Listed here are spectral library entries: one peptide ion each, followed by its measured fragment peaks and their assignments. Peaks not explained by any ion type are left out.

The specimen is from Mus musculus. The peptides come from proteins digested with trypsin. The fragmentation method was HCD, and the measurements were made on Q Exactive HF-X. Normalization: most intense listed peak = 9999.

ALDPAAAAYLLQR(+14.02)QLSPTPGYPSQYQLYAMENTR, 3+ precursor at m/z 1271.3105
moz=261.092; rel=239; annotation=int ME
moz=284.126; rel=398; annotation=int DPA
moz=286.138; rel=328; annotation=int SPT
moz=300.156; rel=798; annotation=b3
moz=311.171; rel=1110; annotation=int PAAA
moz=318.145; rel=698; annotation=int PGY
moz=355.162; rel=482; annotation=int DPAA
moz=382.209; rel=922; annotation=int PAAAA
moz=390.209; rel=818; annotation=y3
moz=468.247; rel=461; annotation=b5
moz=519.253; rel=790; annotation=y4
moz=539.280; rel=1550; annotation=b6
moz=610.321; rel=1445; annotation=b7
moz=650.290; rel=1226; annotation=y5
moz=681.355; rel=1457; annotation=b8
moz=717.356; rel=441; annotation=int PSQYQL
moz=721.325; rel=2160; annotation=y6
moz=800.874; rel=2026; annotation=y13^2
moz=844.417; rel=920; annotation=b9
moz=882.403; rel=848; annotation=y14^2
moz=884.393; rel=2312; annotation=y7
moz=957.501; rel=1091; annotation=b10
moz=959.442; rel=5161; annotation=y16^2
moz=997.478; rel=1540; annotation=y8
moz=1058.506; rel=1372; annotation=y18^2
moz=1102.010; rel=689; annotation=y19^2
moz=1102.515; rel=1072; annotation=y19^2 M+1
moz=1125.534; rel=1907; annotation=y9
moz=1288.608; rel=1666; annotation=y10
moz=1307.640; rel=1138; annotation=y22^2
moz=1368.753; rel=881; annotation=b13
moz=1428.182; rel=969; annotation=y24^2
moz=1484.739; rel=959; annotation=y25^2
moz=1503.693; rel=1054; annotation=y12
moz=1566.268; rel=1448; annotation=y26^2
moz=1600.745; rel=9999; annotation=y13
moz=1601.772; rel=9027; annotation=y27^2
moz=1696.938; rel=4074; annotation=b16
moz=1756.870; rel=1058; annotation=y31^2
moz=1820.832; rel=618; annotation=y15
moz=1895.047; rel=2873; annotation=b18
moz=1917.889; rel=3376; annotation=y16
moz=2115.977; rel=1909; annotation=y18
moz=2202.988; rel=891; annotation=y19
Confidence in the match: probable

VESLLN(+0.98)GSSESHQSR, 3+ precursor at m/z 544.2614
moz=175.119; rel=2954; annotation=y1
moz=201.124; rel=9999; annotation=a2
moz=229.119; rel=4721; annotation=b2
moz=262.151; rel=1852; annotation=y2
moz=298.139; rel=1747; annotation=b3-H2O
moz=316.150; rel=1523; annotation=b3
moz=390.211; rel=1300; annotation=y3
moz=487.717; rel=2132; annotation=y9^2
moz=601.774; rel=2041; annotation=y11^2
moz=614.299; rel=2507; annotation=y5
moz=701.831; rel=615; annotation=y13^2
moz=743.342; rel=976; annotation=y6
moz=830.376; rel=1765; annotation=y7
moz=917.406; rel=878; annotation=y8
moz=974.427; rel=3117; annotation=y9
moz=1071.435; rel=212; annotation=y10-H2O
moz=1089.454; rel=3176; annotation=y10
moz=1185.519; rel=183; annotation=y11-NH3
moz=1202.546; rel=1214; annotation=y11
Confidence in the match: secure

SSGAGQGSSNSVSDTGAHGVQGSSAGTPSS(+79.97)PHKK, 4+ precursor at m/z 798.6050
moz=232.093; rel=4398; annotation=b3
moz=257.124; rel=835; annotation=int AGQ
moz=275.135; rel=2565; annotation=a4
moz=275.208; rel=974; annotation=y2
moz=285.119; rel=1219; annotation=b4-H2O
moz=303.130; rel=3473; annotation=b4
moz=342.141; rel=1756; annotation=b5-H2O
moz=360.151; rel=1275; annotation=b5
moz=430.705; rel=4834; annotation=y7^2
moz=470.203; rel=1536; annotation=b6-H2O
moz=488.209; rel=1983; annotation=b6
moz=500.732; rel=655; annotation=y9-H2O^2
moz=509.319; rel=2765; annotation=y4
moz=527.219; rel=800; annotation=b7-H2O
moz=545.235; rel=761; annotation=b7
moz=578.341; rel=975; annotation=y5-H3PO4
moz=614.248; rel=572; annotation=b8-H2O
moz=657.639; rel=924; annotation=y20^3
moz=676.324; rel=742; annotation=y5
moz=860.401; rel=9999; annotation=y7
moz=902.071; rel=1335; annotation=y28^3
moz=961.448; rel=935; annotation=y8
moz=985.964; rel=1241; annotation=y20^2
moz=1018.469; rel=2960; annotation=y9
moz=1086.986; rel=4496; annotation=y22^2
moz=1136.522; rel=1538; annotation=y23^2
moz=1228.543; rel=414; annotation=y25-NH3^2
moz=1280.561; rel=418; annotation=y26^2
moz=1320.580; rel=744; annotation=y13
moz=1352.597; rel=455; annotation=y28^2
moz=1743.734; rel=302; annotation=b20
Confidence in the match: secure

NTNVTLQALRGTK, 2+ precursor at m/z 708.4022
moz=129.102; rel=1957; annotation=y1-H2O
moz=147.113; rel=1256; annotation=y1
moz=186.124; rel=1289; annotation=int NV-CO
moz=188.103; rel=2260; annotation=a2
moz=201.124; rel=349; annotation=int VT
moz=214.118; rel=911; annotation=int NV
moz=216.098; rel=9999; annotation=b2
moz=297.155; rel=457; annotation=int TNV-H2O
moz=305.181; rel=832; annotation=y3
moz=312.130; rel=845; annotation=b3-H2O
moz=313.113; rel=572; annotation=b3-NH3
moz=315.166; rel=643; annotation=int TNV
moz=330.141; rel=2828; annotation=b3
moz=401.215; rel=942; annotation=a4
moz=411.196; rel=330; annotation=b4-H2O
moz=412.179; rel=364; annotation=b4-NH3
moz=429.209; rel=2206; annotation=b4
moz=461.283; rel=1162; annotation=y4
moz=494.303; rel=600; annotation=y9^2
moz=512.246; rel=587; annotation=b5-H2O
moz=513.231; rel=462; annotation=b5-NH3
moz=530.257; rel=624; annotation=b5
moz=543.834; rel=486; annotation=y10^2
moz=574.367; rel=922; annotation=y5
moz=600.856; rel=1940; annotation=y11^2
moz=645.405; rel=2081; annotation=y6
moz=651.380; rel=1065; annotation=y12^2
moz=699.400; rel=1182; annotation=prec-H2O^2
moz=699.891; rel=2579; annotation=prec-NH3^2
moz=773.462; rel=3280; annotation=y7
moz=886.547; rel=2928; annotation=y8
moz=969.589; rel=342; annotation=y9-H2O
moz=970.572; rel=555; annotation=y9-NH3
moz=987.593; rel=7435; annotation=y9
moz=1068.653; rel=114; annotation=y10-H2O
moz=1069.636; rel=165; annotation=y10-NH3
moz=1086.662; rel=1741; annotation=y10
moz=1111.625; rel=239; annotation=b10
moz=1183.683; rel=306; annotation=y11-NH3
moz=1200.705; rel=1723; annotation=y11
moz=1269.687; rel=193; annotation=b12
Confidence in the match: secure